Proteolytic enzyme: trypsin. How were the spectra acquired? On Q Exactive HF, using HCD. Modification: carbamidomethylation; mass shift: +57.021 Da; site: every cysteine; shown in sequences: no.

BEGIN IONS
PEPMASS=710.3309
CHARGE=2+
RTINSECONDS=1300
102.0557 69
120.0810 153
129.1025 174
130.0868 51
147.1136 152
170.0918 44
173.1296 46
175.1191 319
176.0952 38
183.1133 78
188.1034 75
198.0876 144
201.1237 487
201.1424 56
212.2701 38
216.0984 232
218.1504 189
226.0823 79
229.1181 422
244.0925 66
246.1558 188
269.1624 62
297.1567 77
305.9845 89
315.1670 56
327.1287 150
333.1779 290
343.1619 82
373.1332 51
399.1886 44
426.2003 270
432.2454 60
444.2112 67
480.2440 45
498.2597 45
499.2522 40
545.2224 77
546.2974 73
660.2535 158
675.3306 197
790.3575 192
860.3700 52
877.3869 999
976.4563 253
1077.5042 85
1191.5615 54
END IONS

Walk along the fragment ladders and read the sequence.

From precursor m/z 710.3309 and charge 2+, the neutral mass comes to 1418.647 Da.

y ions, from the C-terminus, starting at water plus a proton (19.018):
y1 147.1136: +128.0958 = K
y2 218.1504: +71.0368 = A
y3 333.1779: +115.0275 = D
y4 432.2454: +99.0675 = V
y5 546.2974: +114.0520 = N
y6 675.3306: +129.0332 = E
y7 790.3575: +115.0269 = D
y8 877.3869: +87.0294 = S
y9 976.4563: +99.0694 = V
y10 1077.5042: +101.0479 = T
y11 1191.5615: +114.0573 = N
Gap from the last y ion to MH+: 228.09 = a mass that would fit D + L/I, or E + V, or M + P, or N + N

Reading from the N-terminal end, the b series starts at a proton (1.007):
b2 229.1181: +228.1108 = a mass that would fit D + L/I, or E + V, or M + P
b3 343.1619: +114.0438 = N
b4 444.2112: +101.0493 = T

That gives {228.1108}NTVSDENVDAK; these steps do not settle the rest.

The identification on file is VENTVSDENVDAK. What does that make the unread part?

228.1108 Da is VE, whose residues add up to 228.111.
The whole peptide comes to 1418.653 Da, against 1418.647 measured.

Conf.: 0.99
Fragment annotation: 102.0557 -> immonium E, 129.1025 -> y1-H2O, 130.0868 -> y1-NH3, 147.1136 -> y1, 188.1034 -> internal NT-CO, 198.0876 -> internal NT-H2O, 201.1237 -> a2, 216.0984 -> internal NT, 218.1504 -> y2, 226.0823 -> internal EN-H2O, 229.1181 -> b2, 244.0925 -> internal EN, 315.1670 -> a3, 333.1779 -> y3, 343.1619 -> b3, 426.2003 -> b4-H2O, 432.2454 -> y4, 444.2112 -> b4, 546.2974 -> y5, 675.3306 -> y6, 790.3575 -> y7, 860.3700 -> y8-NH3, 877.3869 -> y8, 976.4563 -> y9, 1077.5042 -> y10, 1191.5615 -> y11